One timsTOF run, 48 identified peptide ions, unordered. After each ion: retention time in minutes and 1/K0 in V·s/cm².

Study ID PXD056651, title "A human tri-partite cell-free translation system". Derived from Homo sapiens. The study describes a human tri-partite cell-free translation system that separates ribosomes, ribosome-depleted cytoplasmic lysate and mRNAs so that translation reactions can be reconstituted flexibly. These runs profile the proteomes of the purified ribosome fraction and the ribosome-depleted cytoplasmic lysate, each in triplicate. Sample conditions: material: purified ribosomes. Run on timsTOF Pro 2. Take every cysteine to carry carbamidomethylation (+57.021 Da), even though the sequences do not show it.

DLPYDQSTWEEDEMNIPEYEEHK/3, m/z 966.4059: 79.5 min, 1/K0 1.011
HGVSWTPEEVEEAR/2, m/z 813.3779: 48.8 min, 1/K0 1.036
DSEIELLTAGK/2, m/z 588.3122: 67.7 min, 1/K0 0.901
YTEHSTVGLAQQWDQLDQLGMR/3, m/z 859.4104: 83.3 min, 1/K0 0.959
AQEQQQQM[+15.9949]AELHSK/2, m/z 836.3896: 10.0 min, 1/K0 1.048
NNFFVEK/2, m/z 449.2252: 40.6 min, 1/K0 0.774
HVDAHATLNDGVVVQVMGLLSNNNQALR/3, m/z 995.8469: 103.6 min, 1/K0 1.161
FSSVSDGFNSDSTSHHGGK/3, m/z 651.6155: 23.7 min, 1/K0 0.886
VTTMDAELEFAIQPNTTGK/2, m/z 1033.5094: 83.3 min, 1/K0 1.173
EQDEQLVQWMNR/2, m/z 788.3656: 69.6 min, 1/K0 1.020
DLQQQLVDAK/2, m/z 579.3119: 48.4 min, 1/K0 0.921
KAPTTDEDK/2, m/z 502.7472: 5.9 min, 1/K0 0.797
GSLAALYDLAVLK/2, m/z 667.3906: 101.5 min, 1/K0 1.000
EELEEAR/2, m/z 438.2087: 14.1 min, 1/K0 0.797
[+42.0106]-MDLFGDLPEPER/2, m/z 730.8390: 105.0 min, 1/K0 0.992
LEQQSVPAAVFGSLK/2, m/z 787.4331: 79.5 min, 1/K0 1.037
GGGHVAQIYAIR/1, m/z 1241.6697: 37.1 min, 1/K0 1.543
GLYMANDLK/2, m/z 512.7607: 49.0 min, 1/K0 0.861
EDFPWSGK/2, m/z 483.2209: 55.3 min, 1/K0 0.784
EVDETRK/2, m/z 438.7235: 3.5 min, 1/K0 0.768
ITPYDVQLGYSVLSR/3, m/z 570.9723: 88.0 min, 1/K0 0.858
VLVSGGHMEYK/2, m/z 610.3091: 29.5 min, 1/K0 0.916
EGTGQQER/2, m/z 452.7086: 2.4 min, 1/K0 0.760
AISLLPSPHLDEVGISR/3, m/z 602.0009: 82.9 min, 1/K0 0.828
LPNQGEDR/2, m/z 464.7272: 10.6 min, 1/K0 0.784
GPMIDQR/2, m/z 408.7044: 19.6 min, 1/K0 0.743
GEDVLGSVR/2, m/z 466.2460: 37.4 min, 1/K0 0.803
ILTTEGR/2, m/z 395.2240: 16.9 min, 1/K0 0.765
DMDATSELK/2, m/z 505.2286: 32.0 min, 1/K0 0.829
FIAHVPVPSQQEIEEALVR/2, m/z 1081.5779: 90.5 min, 1/K0 1.230
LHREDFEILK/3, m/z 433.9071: 43.3 min, 1/K0 0.778
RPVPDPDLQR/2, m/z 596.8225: 26.3 min, 1/K0 0.905
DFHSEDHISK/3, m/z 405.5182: 13.8 min, 1/K0 0.724
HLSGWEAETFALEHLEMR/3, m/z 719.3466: 86.1 min, 1/K0 1.007
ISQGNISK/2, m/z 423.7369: 11.9 min, 1/K0 0.752
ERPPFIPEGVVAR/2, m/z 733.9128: 64.0 min, 1/K0 0.986
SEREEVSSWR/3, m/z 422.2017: 20.8 min, 1/K0 0.738
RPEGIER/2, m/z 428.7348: 9.2 min, 1/K0 0.769
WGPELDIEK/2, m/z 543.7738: 65.4 min, 1/K0 0.838
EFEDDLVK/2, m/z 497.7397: 47.0 min, 1/K0 0.849
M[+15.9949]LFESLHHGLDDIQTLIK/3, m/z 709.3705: 89.0 min, 1/K0 0.938
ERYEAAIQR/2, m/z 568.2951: 18.9 min, 1/K0 0.868
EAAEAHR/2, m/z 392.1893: 0.9 min, 1/K0 0.720
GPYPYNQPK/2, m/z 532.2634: 23.3 min, 1/K0 0.880
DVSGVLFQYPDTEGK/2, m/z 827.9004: 78.8 min, 1/K0 1.027
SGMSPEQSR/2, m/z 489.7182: 10.6 min, 1/K0 0.793
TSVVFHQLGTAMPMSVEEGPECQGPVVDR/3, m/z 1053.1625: 80.9 min, 1/K0 1.083
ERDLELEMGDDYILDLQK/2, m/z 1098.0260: 88.0 min, 1/K0 1.228